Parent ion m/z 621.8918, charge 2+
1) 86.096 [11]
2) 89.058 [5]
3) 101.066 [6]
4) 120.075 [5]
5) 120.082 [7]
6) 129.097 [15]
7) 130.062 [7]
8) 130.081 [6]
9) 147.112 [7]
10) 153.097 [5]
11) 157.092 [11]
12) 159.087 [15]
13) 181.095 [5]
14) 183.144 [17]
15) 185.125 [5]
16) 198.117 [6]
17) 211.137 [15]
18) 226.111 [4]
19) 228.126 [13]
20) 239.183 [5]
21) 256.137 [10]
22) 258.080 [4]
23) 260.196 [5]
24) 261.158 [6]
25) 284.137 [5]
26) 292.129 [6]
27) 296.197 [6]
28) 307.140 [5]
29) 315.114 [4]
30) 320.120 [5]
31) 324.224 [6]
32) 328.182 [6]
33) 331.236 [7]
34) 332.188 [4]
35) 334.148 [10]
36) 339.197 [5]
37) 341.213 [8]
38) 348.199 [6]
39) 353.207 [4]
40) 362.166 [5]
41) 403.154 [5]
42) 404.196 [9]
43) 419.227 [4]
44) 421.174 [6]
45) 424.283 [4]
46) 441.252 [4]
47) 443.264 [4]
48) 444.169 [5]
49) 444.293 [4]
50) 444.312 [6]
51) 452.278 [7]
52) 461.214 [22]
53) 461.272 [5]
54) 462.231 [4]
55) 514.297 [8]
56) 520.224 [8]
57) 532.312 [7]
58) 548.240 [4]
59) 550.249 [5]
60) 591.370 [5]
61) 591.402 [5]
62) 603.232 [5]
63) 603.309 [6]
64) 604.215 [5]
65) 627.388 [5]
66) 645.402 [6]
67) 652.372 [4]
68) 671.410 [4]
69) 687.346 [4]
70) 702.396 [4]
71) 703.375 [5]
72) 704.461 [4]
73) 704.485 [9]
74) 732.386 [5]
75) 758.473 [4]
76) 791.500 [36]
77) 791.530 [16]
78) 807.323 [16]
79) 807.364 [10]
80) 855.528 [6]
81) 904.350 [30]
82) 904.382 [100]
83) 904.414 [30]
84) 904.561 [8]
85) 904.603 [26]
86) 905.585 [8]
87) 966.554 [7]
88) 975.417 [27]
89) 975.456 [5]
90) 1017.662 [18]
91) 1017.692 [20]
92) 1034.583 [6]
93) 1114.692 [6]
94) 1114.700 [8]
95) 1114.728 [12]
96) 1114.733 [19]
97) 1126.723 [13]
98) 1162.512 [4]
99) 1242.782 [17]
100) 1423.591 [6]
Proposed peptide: [Carbamidomethyl]-APLISLFIALK (confidence 85%)
Mods: carbamidomethylation on the N-terminus; Calculated monoisotopic mass: 1241.7747 Da; Error: -4.6 ppm; Backbone bonds with an ion: 10 of 10; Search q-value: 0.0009; Neutral mass: 1241.769 Da
Explained peaks:
147.112 y1 +K
260.196 y2 +L
331.236 y3 +A
444.312 y4 +I
591.402 y5 +F
296.197 y5(2+)
704.461 y6 +L
791.500 y7 +S
904.603 y8 +I
1017.662 y9 +L
1114.728 y10 +P
226.111 b2 +[Carbamidomethyl]-AP
339.197 b3 +L
452.278 b4 +I
130.081 y1-NH3
444.293 y8-NH3(2+)
198.117 a2
424.283 a4
1242.782 precursor
86.096 imm(L/I)
120.082 imm(F)

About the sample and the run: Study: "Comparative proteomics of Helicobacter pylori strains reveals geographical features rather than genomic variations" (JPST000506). The sample: organism: Helicobacter pylori. Enzyme used for proteolysis: trypsin.